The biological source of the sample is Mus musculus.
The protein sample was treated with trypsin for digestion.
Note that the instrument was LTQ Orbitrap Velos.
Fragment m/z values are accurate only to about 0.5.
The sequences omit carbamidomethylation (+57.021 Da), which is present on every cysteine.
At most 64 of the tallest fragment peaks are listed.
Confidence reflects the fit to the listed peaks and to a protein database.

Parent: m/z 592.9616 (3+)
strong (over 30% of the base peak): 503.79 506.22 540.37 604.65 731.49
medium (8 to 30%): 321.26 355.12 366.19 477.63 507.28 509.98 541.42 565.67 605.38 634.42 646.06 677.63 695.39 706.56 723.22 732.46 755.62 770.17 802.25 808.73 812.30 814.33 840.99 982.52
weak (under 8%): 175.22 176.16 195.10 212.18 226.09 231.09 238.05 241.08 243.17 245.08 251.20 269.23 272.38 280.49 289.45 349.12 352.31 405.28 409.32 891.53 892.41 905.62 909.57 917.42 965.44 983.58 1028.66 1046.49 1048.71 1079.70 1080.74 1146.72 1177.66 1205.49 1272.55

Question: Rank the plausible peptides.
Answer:
1) PGGGPGM[Oxidation]GAPGGHPKPPHR - very high, 99%

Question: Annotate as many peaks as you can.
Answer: 409.32 [y3] | 506.22 [y4] | 634.42 [y5] | 731.49 [y6] | 982.52 [y9] | 1079.70 [y10] | 540.37 [y10(2+)] | 604.65 [y12(2+)] | 677.63 [y13(2+)] | 706.56 [y14(2+)] | 503.79 [y15(3+)] | 812.30 [y17(2+)] | 212.18 [b3] | 269.23 [b4] | 366.19 [b5] | 909.57 [b12] | 1046.49 [b13] | 802.25 [b18(2+)] | 965.44 [y9-NH3] | 251.20 [b4-H2O] | 405.28 [b6-H2O] | 891.53 [b12-H2O] | 507.28 [y4 iso1] | 732.46 [y6 iso1] | 983.58 [y9 iso1]

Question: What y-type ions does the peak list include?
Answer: y3, y4, y5, y6, y9, y10, y12, y13, y14, y15 and y17.

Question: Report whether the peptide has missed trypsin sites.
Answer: The peptide contains none.

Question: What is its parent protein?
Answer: Splicing factor, proline- and glutamine-rich (Sfpq, Q8VIJ6), residues 210 to 228.

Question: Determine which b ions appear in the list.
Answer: b3, b4, b5, b12, b13 and b18.